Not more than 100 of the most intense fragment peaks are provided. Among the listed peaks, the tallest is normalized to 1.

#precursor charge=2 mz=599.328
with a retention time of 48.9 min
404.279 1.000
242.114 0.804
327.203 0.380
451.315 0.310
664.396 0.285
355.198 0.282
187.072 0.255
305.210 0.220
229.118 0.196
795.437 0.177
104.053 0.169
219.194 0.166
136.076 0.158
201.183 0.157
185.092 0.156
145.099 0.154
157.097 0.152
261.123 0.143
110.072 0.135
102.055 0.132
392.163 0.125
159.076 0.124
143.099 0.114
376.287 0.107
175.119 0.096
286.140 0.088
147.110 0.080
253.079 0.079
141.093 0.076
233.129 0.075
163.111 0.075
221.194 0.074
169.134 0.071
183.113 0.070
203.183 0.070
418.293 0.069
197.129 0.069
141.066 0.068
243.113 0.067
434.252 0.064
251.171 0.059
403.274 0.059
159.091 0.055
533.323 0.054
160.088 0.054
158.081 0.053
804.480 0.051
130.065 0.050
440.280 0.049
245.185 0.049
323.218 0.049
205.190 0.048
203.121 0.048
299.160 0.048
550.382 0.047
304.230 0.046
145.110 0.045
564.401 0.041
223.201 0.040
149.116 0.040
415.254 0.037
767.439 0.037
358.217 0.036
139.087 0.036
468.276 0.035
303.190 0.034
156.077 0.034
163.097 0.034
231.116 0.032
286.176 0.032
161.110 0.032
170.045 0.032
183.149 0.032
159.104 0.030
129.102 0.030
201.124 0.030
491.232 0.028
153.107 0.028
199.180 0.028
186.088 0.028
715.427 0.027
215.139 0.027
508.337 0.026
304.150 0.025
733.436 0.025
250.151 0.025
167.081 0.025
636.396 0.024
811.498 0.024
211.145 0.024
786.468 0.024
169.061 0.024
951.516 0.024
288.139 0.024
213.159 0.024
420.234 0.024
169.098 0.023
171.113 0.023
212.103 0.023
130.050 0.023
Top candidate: [iTRAQ8plex]-VPYMVGEV (95%)
Modifications: an iTRAQ 8-plex tag on the N-terminus
Calculated monoisotopic mass: 1196.6418 Da
Matched intensity: 30%
Backbone bonds with an ion: 4 of 7
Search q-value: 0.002
Taxon: Penaeus vannamei
Precursor neutral mass: 1196.641 Da
Termini: one end was not made by the enzyme
Ion assignments: 404.279 (b1+); 664.396 (b3+); 305.210 (tag ion); 229.118 (y2-H2O+); 795.437 (b4+); 104.053 (imm(M)); 136.076 (imm(Y)); 102.055 (imm(E)); 392.163 (internal-PYM); 376.287 (a1+); 286.140 (y3-H2O+); 767.439 (a4+); 491.232 (internal-PYMV); 304.150 (y3+); 636.396 (a3+); 288.139 (internal-MVG)

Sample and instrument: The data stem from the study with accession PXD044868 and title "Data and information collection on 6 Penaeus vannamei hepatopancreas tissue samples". The sample was sourced from Penaeus vannamei. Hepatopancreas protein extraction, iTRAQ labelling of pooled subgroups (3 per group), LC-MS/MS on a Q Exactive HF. Sample conditions: material: hepatopancreas; treatment: white spot syndrome virus infection; time: 12 h post infection. Proteolysis: trypsin. Acquisition instrument: Q Exactive HF.